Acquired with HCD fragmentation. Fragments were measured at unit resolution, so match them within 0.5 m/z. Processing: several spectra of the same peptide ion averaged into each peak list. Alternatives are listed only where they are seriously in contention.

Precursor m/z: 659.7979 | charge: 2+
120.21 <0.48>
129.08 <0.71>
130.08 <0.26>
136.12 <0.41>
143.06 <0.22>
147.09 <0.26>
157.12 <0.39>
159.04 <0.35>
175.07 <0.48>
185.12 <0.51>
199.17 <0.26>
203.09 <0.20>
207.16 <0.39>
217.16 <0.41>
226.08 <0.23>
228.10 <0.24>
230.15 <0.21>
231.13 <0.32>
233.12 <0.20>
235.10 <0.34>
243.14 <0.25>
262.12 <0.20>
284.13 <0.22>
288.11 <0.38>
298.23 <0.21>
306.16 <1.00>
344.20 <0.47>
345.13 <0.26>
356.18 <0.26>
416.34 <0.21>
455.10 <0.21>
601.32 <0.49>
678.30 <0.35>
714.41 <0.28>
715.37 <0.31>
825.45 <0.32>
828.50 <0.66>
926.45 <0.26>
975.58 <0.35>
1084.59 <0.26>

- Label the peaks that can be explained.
  y(1)+ +R = 175.07, y(5)+ = 678.30, y(6)+ +F = 825.45, y(7)+ +T = 926.45, y(9)+ +AS = 1084.59, b(2)+ +FS = 235.10, y(1)-H2O+ = 157.12, b(2)-H2O+ = 217.16, a(2)+ = 207.16, b(3)-H2O+ or y(2)-H2O+ = 288.11, y(2)+ or b(3)+ = 306.16, immonium W = 159.04

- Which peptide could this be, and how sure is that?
  #1 FSASTFWADMR (secure)

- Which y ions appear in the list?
  y1, y5, y6, y7 and y9.

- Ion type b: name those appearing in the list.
  b2.

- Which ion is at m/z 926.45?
  The m/z 926.45 peak is y(7)+, meaning the last 7 residues (TFWADMR), charge 1+.